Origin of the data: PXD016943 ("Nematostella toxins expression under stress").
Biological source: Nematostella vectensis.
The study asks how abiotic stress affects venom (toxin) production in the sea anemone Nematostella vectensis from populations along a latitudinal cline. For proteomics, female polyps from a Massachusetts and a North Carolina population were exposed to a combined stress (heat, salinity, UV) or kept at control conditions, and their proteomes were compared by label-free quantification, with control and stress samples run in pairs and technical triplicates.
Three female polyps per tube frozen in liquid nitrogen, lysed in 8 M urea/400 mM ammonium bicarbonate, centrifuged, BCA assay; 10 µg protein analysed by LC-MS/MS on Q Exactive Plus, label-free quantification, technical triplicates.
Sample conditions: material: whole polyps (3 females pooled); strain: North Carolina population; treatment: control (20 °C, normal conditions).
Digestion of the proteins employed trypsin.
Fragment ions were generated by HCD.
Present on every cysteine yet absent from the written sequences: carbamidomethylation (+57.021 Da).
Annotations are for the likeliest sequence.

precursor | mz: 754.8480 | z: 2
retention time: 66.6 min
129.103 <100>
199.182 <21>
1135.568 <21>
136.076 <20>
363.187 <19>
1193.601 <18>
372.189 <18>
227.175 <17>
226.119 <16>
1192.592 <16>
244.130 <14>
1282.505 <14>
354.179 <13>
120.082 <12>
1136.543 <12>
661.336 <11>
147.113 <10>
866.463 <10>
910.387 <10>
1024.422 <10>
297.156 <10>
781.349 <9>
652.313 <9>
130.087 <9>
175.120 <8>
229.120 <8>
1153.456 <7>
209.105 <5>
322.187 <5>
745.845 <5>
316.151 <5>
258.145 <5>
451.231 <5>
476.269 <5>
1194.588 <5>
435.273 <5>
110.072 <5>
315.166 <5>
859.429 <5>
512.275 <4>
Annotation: 175.120 y1 +R; 451.231 y3 +FE; 652.313 y5 +SN; 781.349 y6 +E; 910.387 y7 +E; 1024.422 y8 +N; 1153.456 y9 +E; 1282.505 y10 +E; 227.175 b2 +LL; 199.182 a2; 745.845 precursor-H2O++; 120.082 immonium F
Call: LLEENEESNFER (prob. 90%)
PTMs: none
Calculated mass: 1507.6791 Da
Mass error: +1.6 ppm
Share of listed intensity explained: 25%
Bonds covered: 8 of 11
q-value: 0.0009
Taxon: Nematostella vectensis
Precursor neutral mass: 1507.681 Da
Residues the ladder does not order: S8-N9, F10-E11